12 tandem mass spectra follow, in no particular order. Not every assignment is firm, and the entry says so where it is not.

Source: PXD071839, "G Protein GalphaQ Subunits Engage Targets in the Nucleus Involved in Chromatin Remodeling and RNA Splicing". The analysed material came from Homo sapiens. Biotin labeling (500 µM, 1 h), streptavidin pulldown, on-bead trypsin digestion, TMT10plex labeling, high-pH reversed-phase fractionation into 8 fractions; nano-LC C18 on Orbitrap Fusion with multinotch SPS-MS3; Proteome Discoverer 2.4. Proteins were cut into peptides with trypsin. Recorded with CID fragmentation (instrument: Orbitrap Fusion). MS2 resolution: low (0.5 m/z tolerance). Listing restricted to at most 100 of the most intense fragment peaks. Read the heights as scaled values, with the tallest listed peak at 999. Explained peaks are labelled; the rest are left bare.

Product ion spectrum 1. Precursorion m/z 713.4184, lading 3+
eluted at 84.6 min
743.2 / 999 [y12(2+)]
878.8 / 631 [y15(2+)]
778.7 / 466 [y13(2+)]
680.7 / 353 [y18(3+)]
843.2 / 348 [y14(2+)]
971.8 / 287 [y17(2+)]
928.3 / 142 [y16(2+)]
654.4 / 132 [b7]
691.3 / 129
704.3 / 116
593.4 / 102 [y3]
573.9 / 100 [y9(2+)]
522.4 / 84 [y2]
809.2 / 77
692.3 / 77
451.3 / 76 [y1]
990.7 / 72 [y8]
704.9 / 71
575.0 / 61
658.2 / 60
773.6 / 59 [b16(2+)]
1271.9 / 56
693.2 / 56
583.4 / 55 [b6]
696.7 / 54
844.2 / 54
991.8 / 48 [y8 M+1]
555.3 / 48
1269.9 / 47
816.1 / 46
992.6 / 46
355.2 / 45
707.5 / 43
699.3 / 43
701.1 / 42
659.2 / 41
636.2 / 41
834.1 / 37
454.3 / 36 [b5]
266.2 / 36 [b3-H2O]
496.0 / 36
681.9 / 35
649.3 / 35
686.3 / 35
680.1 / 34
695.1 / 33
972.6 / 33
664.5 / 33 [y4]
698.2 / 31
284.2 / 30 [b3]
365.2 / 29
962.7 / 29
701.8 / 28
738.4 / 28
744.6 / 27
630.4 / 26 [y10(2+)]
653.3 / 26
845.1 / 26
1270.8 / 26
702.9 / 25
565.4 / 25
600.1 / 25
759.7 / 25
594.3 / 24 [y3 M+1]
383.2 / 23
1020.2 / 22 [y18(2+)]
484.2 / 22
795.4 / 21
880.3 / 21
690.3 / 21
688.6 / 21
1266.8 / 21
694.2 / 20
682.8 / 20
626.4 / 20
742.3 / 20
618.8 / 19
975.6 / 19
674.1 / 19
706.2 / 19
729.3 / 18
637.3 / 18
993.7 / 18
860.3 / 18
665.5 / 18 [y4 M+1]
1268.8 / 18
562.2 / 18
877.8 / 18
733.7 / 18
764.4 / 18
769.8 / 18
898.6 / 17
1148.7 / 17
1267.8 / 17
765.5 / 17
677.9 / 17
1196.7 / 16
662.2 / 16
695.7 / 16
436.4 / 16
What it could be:
- VPSVAEAPQLRPAGTAAAK[+304.2071] (99%)
Calculated monoisotopic mass: 2137.2180 Da
Matched intensity: 62%
Organism: Homo sapiens
Observed mass: 2137.233 Da
Residues whose order the peaks leave open: P8-Q9, P12-T15

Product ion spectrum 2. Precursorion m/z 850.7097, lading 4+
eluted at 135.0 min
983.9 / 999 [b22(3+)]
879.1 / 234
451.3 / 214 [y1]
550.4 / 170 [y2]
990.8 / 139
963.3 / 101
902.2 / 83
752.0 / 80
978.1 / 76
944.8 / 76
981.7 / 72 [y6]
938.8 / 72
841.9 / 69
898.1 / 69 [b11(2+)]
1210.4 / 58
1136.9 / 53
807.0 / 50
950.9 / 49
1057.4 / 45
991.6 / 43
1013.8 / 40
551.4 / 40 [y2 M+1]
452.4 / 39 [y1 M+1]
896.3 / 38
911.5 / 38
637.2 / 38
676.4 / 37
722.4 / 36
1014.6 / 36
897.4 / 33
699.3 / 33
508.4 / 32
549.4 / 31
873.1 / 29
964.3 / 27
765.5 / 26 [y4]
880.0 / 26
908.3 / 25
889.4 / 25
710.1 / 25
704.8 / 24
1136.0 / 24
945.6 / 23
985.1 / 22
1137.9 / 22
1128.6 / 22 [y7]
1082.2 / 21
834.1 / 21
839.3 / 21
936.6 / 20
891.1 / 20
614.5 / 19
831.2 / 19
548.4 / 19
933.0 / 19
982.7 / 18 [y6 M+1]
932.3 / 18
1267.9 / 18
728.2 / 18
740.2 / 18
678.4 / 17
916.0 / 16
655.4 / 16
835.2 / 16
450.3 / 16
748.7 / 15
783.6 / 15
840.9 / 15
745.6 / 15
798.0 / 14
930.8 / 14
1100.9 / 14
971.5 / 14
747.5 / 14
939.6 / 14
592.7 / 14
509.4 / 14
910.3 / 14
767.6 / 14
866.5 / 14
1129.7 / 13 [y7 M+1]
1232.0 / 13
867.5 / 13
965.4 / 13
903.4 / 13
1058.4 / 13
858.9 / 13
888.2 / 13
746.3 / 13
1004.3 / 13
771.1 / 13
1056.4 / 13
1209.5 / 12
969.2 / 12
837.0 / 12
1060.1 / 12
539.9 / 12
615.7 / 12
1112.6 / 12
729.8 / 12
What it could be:
- [+304.2071]-LK[+304.2071]DLN[+0.9840]SQADSLMTSSAFDTSQVK[+304.2071] (65%)
- [+304.2071]-LK[+304.2071]DLNSQ[+0.9840]ADSLMTSSAFDTSQVK[+304.2071] (25%)
- [+304.2071]-LK[+304.2071]DLNSQADSLMTSSAFDTSQVK[+304.2071] selected as M+1 (5%)
Organism: Homo sapiens
Observed mass: 3398.810 Da

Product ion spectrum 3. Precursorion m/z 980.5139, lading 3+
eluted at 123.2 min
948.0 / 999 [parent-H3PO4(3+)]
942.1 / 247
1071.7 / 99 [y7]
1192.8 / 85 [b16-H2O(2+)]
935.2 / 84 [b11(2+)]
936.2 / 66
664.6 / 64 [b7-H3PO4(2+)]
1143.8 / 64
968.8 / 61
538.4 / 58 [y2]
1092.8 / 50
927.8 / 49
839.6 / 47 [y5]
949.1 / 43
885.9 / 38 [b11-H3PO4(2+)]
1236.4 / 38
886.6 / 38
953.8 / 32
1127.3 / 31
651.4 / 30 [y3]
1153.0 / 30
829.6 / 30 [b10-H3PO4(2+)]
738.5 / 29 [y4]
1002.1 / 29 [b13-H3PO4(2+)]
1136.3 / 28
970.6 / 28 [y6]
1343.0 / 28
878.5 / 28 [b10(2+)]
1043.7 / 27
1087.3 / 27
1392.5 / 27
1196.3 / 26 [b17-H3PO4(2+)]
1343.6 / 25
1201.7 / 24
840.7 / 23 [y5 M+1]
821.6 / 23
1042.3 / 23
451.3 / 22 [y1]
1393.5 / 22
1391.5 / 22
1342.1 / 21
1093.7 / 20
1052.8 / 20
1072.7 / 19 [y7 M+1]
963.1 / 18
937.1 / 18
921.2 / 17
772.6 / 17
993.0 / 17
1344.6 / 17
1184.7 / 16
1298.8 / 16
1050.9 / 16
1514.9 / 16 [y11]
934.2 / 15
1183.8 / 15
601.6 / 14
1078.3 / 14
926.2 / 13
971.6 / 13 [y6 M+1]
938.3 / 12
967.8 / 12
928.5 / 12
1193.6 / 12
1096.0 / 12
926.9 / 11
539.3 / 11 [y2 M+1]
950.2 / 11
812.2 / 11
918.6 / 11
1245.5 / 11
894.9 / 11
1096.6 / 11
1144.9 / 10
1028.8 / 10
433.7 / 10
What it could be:
- [+304.2071]-K[+304.2071]ETSFGS[+79.9663]SENITMTSLSK[+304.2071] (85%)
- [+304.2071]-K[+304.2071]ETS[+79.9663]FGSSENITMTSLSK[+304.2071] (5%)
- [+304.2071]-K[+304.2071]ETSFGSS[+79.9663]ENITMTSLSK[+304.2071] (5%)
The doubt is over which residue is modified.
Calculated monoisotopic mass: 2938.5180 Da
Matched intensity: 55%
Organism: Homo sapiens
Observed mass: 2938.520 Da
Residues whose order the peaks leave open: K1-S7, S8-N10

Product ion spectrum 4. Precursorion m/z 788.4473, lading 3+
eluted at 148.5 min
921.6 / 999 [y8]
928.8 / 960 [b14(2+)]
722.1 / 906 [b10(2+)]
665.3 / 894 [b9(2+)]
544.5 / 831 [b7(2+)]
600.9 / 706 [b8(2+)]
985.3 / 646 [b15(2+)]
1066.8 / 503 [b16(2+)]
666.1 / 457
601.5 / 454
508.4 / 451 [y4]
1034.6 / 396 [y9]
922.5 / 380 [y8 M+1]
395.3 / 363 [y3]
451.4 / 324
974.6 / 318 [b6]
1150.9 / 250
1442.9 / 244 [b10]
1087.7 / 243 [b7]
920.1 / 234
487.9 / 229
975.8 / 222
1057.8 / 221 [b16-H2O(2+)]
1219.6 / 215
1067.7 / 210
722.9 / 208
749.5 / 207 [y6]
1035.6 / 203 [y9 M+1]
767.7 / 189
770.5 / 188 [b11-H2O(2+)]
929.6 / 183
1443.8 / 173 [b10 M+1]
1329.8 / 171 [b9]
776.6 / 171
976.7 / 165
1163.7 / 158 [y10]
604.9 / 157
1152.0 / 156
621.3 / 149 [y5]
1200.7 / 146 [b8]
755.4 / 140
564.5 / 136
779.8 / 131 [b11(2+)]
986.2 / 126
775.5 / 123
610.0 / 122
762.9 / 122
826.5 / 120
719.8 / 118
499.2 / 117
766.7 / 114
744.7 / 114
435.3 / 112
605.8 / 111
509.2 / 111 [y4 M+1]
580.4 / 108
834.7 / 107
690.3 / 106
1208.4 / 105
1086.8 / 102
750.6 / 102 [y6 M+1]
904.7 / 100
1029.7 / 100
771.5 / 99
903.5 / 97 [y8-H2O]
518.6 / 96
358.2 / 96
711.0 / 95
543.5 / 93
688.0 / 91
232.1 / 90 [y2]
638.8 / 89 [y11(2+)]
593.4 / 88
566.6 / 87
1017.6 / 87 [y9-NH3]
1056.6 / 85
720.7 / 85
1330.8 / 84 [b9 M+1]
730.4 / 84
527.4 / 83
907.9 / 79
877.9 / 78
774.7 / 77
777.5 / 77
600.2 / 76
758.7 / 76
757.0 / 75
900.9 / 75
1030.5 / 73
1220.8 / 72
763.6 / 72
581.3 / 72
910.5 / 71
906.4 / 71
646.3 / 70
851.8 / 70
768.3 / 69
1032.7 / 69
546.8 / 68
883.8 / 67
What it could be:
- [+304.2071]-LQIADELLEIN[+0.9840]GQILYGR (90%)
Calculated monoisotopic mass: 2362.3069 Da
Matched intensity: 56%
Organism: Homo sapiens
Observed mass: 2362.320 Da
Residues whose order the peaks leave open: L1-E6, G17-R18

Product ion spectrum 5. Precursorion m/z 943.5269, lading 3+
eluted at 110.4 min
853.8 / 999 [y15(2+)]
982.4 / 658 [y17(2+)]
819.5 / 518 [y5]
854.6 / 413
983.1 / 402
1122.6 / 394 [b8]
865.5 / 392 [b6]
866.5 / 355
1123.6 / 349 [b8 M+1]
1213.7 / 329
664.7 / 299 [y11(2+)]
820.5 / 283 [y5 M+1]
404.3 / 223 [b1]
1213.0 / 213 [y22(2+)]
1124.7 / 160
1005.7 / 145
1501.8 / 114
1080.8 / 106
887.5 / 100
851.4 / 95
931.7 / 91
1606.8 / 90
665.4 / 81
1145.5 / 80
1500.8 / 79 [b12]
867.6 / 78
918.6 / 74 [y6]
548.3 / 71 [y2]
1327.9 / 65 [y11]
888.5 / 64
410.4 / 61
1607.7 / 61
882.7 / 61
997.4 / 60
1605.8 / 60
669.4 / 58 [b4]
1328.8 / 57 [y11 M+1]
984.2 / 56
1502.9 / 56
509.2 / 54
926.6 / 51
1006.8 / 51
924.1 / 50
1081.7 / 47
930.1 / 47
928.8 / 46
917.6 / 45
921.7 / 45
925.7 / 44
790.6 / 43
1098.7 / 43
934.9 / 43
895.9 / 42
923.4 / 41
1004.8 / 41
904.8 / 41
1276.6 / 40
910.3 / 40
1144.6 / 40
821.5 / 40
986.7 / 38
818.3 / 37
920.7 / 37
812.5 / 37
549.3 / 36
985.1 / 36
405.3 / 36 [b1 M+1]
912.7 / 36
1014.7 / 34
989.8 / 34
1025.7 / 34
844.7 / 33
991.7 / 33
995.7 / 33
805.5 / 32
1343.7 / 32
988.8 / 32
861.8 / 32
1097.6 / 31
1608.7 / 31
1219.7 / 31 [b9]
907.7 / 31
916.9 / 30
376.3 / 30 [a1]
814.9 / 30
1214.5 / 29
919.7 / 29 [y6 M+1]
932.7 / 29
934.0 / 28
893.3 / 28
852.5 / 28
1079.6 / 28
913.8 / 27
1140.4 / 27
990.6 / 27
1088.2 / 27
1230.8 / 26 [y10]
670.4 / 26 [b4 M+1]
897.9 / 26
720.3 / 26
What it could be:
- [+304.2071]-VPPAPVPC[+57.0215]PPPSPGPSAVPSSPK[+304.2071] selected as M+1 (99%)
Calculated monoisotopic mass: 2826.5599 Da
Matched intensity: 49%
Organism: Homo sapiens
Observed mass: 2827.559 Da (M+1 peak)
Residues whose order the peaks leave open: P2-A4, P5-V6, P7-C8, P10-S12, G14-A17, P19-S21, P22-K23

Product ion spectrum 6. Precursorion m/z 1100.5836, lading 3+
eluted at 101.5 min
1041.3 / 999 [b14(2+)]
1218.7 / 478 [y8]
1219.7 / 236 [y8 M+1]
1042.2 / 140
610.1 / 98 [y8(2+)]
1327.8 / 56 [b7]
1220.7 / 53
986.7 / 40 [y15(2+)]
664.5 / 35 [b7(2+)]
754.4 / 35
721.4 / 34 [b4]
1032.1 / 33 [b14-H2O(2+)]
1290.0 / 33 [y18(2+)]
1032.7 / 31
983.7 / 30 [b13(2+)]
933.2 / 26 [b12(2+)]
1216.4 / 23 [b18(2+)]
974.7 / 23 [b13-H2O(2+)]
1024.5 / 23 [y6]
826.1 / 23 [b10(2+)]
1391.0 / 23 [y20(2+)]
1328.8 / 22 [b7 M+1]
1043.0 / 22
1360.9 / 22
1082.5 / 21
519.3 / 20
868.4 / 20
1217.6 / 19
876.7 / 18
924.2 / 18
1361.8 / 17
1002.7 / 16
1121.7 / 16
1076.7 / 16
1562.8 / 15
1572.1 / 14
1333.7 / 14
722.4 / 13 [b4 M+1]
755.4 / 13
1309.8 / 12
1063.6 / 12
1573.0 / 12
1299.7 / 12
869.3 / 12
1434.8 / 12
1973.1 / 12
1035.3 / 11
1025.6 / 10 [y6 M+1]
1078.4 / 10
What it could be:
- [+304.2071]-VDSDSSK[+304.2071]PPETLTDPPGVC[+57.0215]QEK[+304.2071] selected as M+1 (99%)
Calculated monoisotopic mass: 3297.7220 Da
Matched intensity: 78%
Organism: Homo sapiens
Observed mass: 3298.729 Da (M+1 peak)
Residues whose order the peaks leave open: V1-D2, S3-D4, S5-K7, P8-E10, T11-L12, G17-V18, C19-K22

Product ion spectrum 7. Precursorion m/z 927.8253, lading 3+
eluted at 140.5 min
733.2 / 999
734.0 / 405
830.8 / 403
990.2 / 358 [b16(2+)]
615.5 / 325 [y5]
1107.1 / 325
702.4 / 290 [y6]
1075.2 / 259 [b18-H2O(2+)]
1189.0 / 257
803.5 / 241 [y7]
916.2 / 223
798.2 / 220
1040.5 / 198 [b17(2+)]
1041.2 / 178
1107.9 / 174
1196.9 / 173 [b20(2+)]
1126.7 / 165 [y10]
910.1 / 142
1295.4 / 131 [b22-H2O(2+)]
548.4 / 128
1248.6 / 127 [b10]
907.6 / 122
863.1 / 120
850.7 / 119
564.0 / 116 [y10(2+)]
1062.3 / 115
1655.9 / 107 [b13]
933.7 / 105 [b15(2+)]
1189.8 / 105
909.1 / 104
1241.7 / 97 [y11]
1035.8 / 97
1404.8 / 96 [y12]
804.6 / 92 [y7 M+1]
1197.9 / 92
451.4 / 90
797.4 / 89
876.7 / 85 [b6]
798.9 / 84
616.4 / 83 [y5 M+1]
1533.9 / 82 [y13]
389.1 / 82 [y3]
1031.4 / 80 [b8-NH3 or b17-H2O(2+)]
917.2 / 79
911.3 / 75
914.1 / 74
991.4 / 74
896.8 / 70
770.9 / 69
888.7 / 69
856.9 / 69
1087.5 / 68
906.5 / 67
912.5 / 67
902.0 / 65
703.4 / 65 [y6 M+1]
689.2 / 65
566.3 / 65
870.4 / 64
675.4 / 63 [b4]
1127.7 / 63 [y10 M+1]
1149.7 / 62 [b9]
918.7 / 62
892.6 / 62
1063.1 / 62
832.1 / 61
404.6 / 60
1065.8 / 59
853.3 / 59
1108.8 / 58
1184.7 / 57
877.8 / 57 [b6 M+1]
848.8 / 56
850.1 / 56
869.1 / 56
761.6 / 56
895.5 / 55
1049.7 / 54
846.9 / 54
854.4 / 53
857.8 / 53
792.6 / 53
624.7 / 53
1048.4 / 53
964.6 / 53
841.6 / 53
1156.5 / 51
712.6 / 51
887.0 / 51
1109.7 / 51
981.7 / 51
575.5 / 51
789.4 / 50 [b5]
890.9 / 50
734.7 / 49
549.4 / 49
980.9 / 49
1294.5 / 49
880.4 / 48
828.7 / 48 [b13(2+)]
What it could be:
- [+304.2071]-VSLANSN[+0.9840]GTVEYDPLLTSPETLR (90%)
Calculated monoisotopic mass: 2780.4405 Da
Matched intensity: 33%
Organism: Homo sapiens
Observed mass: 2780.454 Da
Residues whose order the peaks leave open: V1-A4, N7-T9, P14-L15, P19-E20, T21-R23

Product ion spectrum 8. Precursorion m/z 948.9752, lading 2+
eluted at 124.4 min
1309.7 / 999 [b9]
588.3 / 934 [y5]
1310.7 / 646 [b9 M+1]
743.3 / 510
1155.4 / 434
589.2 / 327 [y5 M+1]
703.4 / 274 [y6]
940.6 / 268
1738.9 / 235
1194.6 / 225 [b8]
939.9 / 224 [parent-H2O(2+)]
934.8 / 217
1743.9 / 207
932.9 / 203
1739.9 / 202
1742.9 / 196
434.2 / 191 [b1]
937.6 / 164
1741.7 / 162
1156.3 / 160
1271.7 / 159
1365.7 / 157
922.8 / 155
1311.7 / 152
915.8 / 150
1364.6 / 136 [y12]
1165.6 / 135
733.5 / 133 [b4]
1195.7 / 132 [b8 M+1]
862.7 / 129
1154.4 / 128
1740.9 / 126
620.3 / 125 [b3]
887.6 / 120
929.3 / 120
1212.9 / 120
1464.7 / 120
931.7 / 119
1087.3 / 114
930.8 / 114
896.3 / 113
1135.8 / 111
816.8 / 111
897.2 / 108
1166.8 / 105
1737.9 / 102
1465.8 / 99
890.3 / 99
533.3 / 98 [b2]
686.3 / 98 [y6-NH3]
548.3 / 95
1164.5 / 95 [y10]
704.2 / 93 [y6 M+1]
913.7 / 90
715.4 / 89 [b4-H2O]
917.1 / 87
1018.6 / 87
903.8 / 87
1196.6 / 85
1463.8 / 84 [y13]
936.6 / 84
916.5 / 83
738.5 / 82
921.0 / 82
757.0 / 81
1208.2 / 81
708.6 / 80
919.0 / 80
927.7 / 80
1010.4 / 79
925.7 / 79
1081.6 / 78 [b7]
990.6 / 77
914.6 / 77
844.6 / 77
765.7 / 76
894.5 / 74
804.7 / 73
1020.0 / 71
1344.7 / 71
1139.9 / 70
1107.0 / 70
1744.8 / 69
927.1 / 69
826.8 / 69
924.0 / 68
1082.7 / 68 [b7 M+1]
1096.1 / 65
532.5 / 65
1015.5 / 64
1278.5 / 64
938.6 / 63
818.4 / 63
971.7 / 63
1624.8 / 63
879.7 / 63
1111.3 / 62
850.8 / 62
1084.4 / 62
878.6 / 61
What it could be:
- [+304.2071]-EVSLGC[+57.0215]MLN[+0.9840]GQEVR (90%)
Calculated monoisotopic mass: 1895.9406 Da
Matched intensity: 35%
Organism: Homo sapiens
Observed mass: 1895.936 Da
Residues whose order the peaks leave open: G5-M7, G10-R14

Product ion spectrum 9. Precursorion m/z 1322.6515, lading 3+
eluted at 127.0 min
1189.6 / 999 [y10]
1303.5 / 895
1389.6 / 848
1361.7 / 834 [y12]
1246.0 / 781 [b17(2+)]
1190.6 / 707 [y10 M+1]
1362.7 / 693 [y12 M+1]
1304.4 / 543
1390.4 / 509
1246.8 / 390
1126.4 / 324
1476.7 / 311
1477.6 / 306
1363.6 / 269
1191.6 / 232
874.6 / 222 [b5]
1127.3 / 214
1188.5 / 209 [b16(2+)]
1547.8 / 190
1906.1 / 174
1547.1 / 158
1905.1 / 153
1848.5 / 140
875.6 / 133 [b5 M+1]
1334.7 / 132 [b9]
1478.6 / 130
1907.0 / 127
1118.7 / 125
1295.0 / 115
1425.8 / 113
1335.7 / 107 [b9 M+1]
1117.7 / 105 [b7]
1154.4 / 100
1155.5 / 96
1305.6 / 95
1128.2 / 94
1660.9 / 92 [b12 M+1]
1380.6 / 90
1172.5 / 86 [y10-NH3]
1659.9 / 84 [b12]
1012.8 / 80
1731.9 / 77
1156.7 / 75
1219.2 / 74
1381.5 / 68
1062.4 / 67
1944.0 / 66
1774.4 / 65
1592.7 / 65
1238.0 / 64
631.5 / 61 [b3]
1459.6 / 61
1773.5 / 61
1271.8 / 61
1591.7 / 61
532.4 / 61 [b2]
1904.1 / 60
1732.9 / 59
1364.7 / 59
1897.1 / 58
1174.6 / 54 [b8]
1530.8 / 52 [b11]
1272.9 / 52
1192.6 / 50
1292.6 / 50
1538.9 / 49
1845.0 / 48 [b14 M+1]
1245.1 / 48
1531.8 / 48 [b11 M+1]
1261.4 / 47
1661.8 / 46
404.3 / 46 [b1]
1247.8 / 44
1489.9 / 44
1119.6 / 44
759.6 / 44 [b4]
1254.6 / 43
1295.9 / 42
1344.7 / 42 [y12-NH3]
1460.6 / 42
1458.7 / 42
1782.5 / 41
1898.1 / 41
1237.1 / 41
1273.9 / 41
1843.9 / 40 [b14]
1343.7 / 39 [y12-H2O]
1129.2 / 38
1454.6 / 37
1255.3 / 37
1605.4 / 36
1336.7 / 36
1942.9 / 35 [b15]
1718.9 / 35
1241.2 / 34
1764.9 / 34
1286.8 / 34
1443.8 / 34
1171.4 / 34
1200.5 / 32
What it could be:
- [+304.2071]-VQVQDNEGC[+57.0215]PVEALVK[+304.2071]DNGN[+0.9840]GTYSC[+57.0215]SYVPR selected as M+1 (85%)
- something else (15%)
Calculated monoisotopic mass: 3963.9228 Da
Matched intensity: 39%
Organism: Homo sapiens
Observed mass: 3964.933 Da (M+1 peak)
Residues whose order the peaks leave open: N6-E7, P10-V11, A13-L14, G19-N20, G21-R30

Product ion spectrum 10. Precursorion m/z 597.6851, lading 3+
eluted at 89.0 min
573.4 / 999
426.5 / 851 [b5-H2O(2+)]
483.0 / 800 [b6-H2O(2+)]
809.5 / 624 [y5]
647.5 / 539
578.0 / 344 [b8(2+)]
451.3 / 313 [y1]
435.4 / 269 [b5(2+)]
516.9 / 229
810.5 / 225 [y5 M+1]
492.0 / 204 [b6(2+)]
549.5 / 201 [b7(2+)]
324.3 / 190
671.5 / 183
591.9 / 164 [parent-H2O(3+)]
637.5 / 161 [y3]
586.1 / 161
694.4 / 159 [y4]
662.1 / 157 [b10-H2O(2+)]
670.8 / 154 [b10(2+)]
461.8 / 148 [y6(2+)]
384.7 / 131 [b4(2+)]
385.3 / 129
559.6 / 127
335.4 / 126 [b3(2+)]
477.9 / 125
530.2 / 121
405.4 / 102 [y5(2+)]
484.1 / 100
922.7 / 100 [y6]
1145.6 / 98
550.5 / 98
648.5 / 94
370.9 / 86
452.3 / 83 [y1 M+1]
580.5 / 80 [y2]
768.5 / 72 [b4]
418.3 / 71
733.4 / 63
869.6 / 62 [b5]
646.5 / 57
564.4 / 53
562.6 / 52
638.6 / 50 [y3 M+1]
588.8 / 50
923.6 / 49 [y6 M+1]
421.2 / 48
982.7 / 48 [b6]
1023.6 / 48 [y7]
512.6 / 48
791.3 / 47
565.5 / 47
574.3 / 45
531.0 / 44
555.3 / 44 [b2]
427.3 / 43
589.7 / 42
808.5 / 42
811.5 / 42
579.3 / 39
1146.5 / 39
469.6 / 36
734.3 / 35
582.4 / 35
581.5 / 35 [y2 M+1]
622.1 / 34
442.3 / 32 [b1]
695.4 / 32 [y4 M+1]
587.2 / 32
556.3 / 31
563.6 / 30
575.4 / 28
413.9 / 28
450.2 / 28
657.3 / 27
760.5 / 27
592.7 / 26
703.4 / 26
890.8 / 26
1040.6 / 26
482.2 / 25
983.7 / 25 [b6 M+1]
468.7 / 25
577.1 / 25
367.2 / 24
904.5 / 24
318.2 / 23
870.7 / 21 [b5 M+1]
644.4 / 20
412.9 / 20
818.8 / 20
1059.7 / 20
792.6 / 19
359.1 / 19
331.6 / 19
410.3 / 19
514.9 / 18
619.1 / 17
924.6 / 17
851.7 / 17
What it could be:
- [+304.2071]-HINVTIN[+0.9840]GGEK[+304.2071] (99%)
Calculated monoisotopic mass: 1790.0183 Da
Matched intensity: 54%
Organism: Homo sapiens
Observed mass: 1790.033 Da
Residues whose order the peaks leave open: none

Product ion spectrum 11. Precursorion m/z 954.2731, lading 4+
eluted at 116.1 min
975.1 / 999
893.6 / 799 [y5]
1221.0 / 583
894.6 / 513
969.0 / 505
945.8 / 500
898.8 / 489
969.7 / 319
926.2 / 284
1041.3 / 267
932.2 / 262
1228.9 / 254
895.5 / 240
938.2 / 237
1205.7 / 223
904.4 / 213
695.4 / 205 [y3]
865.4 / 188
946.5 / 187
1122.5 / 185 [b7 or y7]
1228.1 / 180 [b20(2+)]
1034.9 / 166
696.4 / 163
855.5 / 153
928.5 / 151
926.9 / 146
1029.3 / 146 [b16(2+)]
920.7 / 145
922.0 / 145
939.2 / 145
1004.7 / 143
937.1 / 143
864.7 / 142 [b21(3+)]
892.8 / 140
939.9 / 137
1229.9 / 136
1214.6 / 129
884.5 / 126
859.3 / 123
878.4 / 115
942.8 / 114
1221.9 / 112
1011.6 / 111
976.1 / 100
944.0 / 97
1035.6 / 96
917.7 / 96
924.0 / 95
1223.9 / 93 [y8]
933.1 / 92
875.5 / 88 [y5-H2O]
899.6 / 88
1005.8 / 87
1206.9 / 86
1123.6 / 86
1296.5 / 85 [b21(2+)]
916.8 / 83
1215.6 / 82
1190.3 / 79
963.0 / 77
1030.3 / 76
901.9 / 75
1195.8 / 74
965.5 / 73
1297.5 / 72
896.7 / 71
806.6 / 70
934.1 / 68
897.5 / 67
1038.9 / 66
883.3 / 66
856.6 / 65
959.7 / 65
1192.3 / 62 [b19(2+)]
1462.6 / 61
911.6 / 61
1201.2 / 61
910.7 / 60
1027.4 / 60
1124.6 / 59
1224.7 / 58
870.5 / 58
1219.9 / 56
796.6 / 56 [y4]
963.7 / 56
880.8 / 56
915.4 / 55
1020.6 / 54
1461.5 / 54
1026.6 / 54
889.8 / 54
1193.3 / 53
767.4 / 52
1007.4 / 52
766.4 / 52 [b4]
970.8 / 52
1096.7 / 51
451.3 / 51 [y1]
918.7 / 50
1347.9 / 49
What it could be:
- [+304.2071]-TNFVQPMPGEGLR[+28.0313]PSLPTQAHTTQPTPFK[+304.2071] (75%)
- something else (25%)
Observed mass: 3813.063 Da

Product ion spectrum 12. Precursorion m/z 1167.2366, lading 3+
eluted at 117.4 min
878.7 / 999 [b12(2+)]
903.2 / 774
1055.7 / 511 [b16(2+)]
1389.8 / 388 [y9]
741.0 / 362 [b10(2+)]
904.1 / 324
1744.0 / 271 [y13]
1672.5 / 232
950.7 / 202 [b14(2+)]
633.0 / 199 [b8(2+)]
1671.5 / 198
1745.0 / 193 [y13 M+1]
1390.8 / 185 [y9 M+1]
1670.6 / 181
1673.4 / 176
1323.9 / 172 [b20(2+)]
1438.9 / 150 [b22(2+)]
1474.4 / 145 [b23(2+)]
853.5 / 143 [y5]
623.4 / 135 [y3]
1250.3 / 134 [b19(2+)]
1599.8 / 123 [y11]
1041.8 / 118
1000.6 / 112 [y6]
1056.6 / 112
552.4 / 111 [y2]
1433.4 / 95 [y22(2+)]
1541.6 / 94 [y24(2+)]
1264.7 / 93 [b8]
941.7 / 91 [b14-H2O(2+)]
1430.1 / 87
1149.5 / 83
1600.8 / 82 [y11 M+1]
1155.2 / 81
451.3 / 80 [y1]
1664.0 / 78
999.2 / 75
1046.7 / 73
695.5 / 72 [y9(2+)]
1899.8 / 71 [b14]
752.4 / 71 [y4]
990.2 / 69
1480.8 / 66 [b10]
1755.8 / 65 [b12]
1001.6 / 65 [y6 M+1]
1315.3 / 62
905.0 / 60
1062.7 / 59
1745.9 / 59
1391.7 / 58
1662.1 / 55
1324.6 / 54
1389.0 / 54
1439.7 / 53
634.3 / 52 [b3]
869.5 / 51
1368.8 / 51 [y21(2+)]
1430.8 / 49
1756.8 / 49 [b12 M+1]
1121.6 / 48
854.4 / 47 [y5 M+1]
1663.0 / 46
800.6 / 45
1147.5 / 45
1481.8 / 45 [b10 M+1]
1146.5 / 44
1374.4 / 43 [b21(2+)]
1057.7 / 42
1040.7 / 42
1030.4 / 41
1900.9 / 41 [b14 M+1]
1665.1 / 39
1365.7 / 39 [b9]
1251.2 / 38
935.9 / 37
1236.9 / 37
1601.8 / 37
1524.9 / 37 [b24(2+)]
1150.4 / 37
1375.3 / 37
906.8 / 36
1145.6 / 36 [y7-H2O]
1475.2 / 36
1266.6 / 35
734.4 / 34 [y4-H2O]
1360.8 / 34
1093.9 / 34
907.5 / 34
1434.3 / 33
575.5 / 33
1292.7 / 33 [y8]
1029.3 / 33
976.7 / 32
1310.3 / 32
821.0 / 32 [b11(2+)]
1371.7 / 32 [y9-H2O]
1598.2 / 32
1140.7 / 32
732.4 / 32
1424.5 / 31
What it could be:
- [+304.2071]-LSEERTEDTDC[+57.0215]DGSPLPEYFTEATK[+304.2071] selected as M+1 (99%)
Calculated monoisotopic mass: 3497.6641 Da
Matched intensity: 58%
Organism: Homo sapiens
Observed mass: 3498.688 Da (M+1 peak)
Residues whose order the peaks leave open: S2-E3, R5-D8, G13-S14, P15-L16, E18-Y19